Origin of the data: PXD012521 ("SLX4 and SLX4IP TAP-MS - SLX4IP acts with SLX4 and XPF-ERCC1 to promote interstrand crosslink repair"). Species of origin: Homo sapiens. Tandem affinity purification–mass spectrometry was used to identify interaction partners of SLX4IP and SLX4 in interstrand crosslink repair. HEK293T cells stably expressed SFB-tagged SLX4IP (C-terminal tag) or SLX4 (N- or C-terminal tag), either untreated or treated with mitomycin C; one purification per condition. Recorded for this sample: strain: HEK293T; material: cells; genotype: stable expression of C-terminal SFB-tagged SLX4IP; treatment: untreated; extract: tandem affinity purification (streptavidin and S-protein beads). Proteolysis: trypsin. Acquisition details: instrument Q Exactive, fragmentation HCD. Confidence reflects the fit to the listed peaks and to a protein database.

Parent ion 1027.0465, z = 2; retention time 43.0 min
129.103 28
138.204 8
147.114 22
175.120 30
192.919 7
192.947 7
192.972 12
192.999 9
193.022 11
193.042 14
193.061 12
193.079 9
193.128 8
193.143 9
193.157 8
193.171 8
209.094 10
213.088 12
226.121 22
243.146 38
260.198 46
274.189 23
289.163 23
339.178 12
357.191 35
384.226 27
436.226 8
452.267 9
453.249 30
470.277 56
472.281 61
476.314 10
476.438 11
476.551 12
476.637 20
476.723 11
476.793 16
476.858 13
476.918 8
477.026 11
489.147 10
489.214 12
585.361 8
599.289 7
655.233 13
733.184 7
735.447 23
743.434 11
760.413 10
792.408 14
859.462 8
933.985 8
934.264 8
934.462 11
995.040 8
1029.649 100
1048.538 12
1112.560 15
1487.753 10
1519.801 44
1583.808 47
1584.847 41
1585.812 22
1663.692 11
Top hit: NKNLPPEEQM(+15.99)ISALPDIK, confident
Monoisotopic mass: 2052.0561 Da | Precursor error: +10.9 ppm | Share of listed intensity explained: 43% | Cleavages seen: 9 of 17 | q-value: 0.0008 | Measured neutral mass: 2052.078 Da
Peaks accounted for: 147.114 y1, 260.198 y2, 472.281 y4, 585.361 y5, 743.434 y7, 1583.808 y14, 792.408 y14 2+, 243.146 b2, 357.191 b3, 470.277 b4, 599.289 b10 2+, 129.103 y1-H2O, 1519.801 y14-CH4SO, 760.413 y14-CH4SO 2+, 226.121 b2-NH3, 339.178 b3-H2O, 452.267 b4-H2O, 453.249 b4-NH3, 995.040 precursor-CH4SO 2+